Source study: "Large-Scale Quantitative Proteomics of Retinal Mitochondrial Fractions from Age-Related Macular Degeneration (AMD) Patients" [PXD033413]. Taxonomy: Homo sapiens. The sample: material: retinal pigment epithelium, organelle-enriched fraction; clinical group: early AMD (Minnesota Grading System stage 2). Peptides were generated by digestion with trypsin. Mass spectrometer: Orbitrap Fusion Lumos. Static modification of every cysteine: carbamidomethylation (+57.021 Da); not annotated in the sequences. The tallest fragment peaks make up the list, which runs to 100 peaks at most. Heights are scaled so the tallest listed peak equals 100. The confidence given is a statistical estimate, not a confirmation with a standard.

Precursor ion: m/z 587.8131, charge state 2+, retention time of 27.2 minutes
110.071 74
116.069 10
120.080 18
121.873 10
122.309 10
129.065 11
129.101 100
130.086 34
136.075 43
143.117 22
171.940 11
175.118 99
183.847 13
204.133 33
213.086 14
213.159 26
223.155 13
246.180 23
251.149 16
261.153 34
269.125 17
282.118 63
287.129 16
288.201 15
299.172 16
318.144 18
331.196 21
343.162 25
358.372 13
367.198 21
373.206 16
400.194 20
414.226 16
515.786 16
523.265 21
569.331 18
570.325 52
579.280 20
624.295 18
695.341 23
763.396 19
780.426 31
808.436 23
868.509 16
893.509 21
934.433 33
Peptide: SGHIQTALYGK
Probability: 0.99
Chemical formula: C52H83N15O16; Intensity explained: 43%; Bonds covered: 7 of 10; From protein: Monoacylglycerol lipase ABHD2 (ABHD2, P08910); Neutral mass: 1173.612 Da; Order not fixed by the main ion series: S1-G2, T6-A7, G10-K11
Annotation: 110.071: immonium H, 129.101: y1-H2O, 130.086: y1-NH3, 136.075: immonium Y, 204.133: y2, 282.118: b3, 367.198: y3, 515.786: y9 2+, 523.265: b5, 695.341: b7, 763.396: y7-NH3, 780.426: y7, 808.436: b8, 893.509: y8